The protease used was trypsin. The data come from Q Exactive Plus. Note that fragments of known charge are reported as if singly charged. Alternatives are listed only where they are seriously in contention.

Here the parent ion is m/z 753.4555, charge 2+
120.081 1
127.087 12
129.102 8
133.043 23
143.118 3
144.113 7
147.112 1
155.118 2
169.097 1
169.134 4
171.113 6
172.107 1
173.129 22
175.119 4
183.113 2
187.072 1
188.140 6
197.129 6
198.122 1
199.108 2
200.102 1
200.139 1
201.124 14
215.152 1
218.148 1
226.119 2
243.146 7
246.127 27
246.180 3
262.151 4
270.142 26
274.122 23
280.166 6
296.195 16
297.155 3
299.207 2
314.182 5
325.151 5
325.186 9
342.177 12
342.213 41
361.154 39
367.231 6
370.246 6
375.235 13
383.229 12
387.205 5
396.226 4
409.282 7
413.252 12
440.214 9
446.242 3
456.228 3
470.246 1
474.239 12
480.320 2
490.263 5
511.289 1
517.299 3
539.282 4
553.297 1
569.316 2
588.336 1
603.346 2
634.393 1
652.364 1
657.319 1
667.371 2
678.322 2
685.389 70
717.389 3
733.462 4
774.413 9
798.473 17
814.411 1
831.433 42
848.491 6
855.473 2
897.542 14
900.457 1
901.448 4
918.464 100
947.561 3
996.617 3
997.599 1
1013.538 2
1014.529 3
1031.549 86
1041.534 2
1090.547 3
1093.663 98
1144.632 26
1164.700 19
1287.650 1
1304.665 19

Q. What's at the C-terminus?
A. K, that is, lysine.

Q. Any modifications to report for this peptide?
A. Yes, it bears carbamylation on K3.

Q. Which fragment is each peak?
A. 147.112 [y1 +K], 246.180 [y2 +V], 517.299 [y5 +GVD], 588.336 [y6 +A], 685.389 [y7 +P], 798.473 [y8 +I], 897.542 [y9 +V], 996.617 [y10 +V], 1093.663 [y11 +P], 1164.700 [y12 +A], 171.113 [b2 +VA], 342.213 [b3 +K(+43.01)], 413.252 [b4 +A], 129.102 [y1-H2O], 667.371 [y7-H2O], 325.186 [b3-NH3], 396.226 [b4-NH3], 143.118 [a2], 226.119 [int(PAG)], 296.195 [int(PVV)], 314.182 [int(AK(+43.01)A)], 409.282 [int(PVVI)], 440.214 [int(PAGVD)], 539.282 [int(PAGVDV)]

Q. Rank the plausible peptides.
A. VAK(+43.01)APVVIPAGVDVK
ID confidence: 90%
Could also be: none

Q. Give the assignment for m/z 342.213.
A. The annotation at m/z 342.213 is b3, which stands for the first 3 residues (VAK), charge 1+.

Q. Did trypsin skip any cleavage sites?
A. None present.

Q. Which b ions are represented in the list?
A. b2, b3 and b4.

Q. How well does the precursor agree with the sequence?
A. Theoretical m/z = 753.4561, thus error = -0.8 ppm.